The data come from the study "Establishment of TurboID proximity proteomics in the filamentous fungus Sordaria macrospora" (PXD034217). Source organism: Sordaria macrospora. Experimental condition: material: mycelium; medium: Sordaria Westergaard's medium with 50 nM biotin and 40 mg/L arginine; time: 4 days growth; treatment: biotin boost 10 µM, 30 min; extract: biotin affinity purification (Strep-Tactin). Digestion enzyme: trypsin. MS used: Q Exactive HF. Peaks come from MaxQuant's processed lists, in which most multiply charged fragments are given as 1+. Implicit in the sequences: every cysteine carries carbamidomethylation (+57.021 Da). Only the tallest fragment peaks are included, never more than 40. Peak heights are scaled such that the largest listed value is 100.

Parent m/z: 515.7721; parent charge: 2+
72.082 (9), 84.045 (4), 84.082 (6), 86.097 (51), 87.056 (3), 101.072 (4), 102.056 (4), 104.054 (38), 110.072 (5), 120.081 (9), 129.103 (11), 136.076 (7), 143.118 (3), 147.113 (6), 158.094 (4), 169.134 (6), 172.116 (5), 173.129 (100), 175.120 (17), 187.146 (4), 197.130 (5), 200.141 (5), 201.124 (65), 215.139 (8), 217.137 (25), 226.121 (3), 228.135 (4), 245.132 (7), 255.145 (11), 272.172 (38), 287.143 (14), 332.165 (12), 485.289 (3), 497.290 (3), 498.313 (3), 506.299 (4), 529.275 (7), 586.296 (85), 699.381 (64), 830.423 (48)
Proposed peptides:
1) SLMLGQEPR (confident)
Elemental formula: C43H75N13O14S; Calculated mass: 1029.5277 Da; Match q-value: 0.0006; Source protein: MPN domain-containing protein (SMACR_01502, A0A8S8ZL55); Residues: 168-176; Organism: Sordaria macrospora; Measured neutral mass: 1029.530 Da; Cleavage: one end was not made by the enzyme
Fragment ions: 173.13 (a2) | 586.30 (y5) | 201.12 (b2) | 699.38 (y6) | 86.10 (immonium L/I) | 830.42 (y7) | 104.05 (immonium M) | 272.17 (y2) | 217.14 (LM-CO internal) | 175.12 (y1) | 332.17 (b3) | 255.15 (y2-NH3) | 245.13 (LM internal) | 529.28 (y4) | 101.07 (immonium Q) | 84.05 (immonium E-H2O) | 158.09 (y1-NH3) | 102.06 (immonium E)